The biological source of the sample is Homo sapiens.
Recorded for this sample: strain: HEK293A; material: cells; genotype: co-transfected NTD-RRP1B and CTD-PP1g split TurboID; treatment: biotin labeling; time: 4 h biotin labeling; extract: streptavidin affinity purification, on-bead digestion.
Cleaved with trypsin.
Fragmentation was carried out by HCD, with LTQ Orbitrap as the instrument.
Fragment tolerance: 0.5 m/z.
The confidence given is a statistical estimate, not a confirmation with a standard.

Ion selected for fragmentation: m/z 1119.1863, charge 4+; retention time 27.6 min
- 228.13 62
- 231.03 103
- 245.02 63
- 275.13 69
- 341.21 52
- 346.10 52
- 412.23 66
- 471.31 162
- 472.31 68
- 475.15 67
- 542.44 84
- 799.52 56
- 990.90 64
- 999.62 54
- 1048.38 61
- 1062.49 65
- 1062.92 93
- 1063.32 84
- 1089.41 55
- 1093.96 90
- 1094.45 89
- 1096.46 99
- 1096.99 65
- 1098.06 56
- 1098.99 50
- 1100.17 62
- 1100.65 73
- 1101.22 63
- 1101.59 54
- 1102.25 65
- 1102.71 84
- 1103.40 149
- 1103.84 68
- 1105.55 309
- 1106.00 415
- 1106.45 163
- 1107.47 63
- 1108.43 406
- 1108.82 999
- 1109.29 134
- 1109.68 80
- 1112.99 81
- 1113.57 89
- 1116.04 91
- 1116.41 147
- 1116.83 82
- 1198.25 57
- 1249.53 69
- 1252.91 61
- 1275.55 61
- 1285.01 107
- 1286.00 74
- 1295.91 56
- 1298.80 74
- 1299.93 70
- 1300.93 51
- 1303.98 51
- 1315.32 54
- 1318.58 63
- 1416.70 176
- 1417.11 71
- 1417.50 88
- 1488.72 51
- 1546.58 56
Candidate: VKLAADEDDDDDDEEDDDEDDDDDDFDDEEAEEKAPVKK (90%)
PTMs: none; Molecular formula: C178H261N43O92; Explained intensity: 18%; Residues whose order the peaks leave open: V1-K2, A5-E14, E15-D17, D18-D20, D21-E30, A31-E32, E33-K34, P36-V37
Explained peaks:
mz,ion
228.13,b2
275.13,y2
341.21,b3
412.23,b4
471.31,y4
472.31,y4 isotope
542.44,y5
799.52,y7
999.62,y9
1096.46,y19-H2O^2 or y28^3
1105.55,y19^2
1285.01,y22^2
1546.58,b14